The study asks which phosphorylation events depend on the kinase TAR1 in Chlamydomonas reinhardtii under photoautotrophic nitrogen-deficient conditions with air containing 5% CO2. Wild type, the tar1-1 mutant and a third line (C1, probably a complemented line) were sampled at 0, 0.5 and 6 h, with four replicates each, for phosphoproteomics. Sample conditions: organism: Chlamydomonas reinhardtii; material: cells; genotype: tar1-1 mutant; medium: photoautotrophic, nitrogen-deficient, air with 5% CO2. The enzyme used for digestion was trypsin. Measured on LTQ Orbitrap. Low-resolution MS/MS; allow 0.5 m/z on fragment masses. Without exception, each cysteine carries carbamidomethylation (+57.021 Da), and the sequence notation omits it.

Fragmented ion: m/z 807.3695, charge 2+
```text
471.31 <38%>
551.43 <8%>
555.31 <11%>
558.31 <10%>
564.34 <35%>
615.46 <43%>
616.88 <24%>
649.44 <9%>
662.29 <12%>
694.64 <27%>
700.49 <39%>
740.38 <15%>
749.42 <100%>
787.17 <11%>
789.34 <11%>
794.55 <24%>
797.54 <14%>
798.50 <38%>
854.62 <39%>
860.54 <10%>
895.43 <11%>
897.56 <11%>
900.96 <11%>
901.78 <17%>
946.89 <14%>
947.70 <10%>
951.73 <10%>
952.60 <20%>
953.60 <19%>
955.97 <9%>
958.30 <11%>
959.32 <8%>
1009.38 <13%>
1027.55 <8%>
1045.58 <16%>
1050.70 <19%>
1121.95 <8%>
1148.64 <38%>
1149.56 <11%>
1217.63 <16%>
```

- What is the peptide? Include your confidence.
  GAGLS[+79.9663]PVGS[+79.9663]IGSPGGLK (90%); else GAGLS[+79.9663]PVGSIGS[+79.9663]PGGLK (10%)
Same sequence; the site is what is uncertain.

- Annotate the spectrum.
  y5 = 471.31, y6 = 558.31, b7-H3PO4 = 564.34, y7 = 615.46, b7 = 662.29, y15-H3PO4^2 = 694.64, y9-H3PO4 = 797.54, precursor-H2O^2 = 798.50, y10-H3PO4 = 854.62, y9 = 895.43, y10 = 952.60, b12-H3PO4 = 1045.58, y12-H3PO4 = 1050.70, y12 = 1148.64, y12 iso1 = 1149.56, y13-H3PO4 = 1217.63

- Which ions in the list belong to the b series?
  b7.

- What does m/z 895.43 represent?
  The peak at m/z 895.43 comes from y9, that is, the last 9 residues (SIGSPGGLK), charge 1+.

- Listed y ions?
  y5, y6, y7, y9, y10 and y12.

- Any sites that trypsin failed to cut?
  No missed cleavages.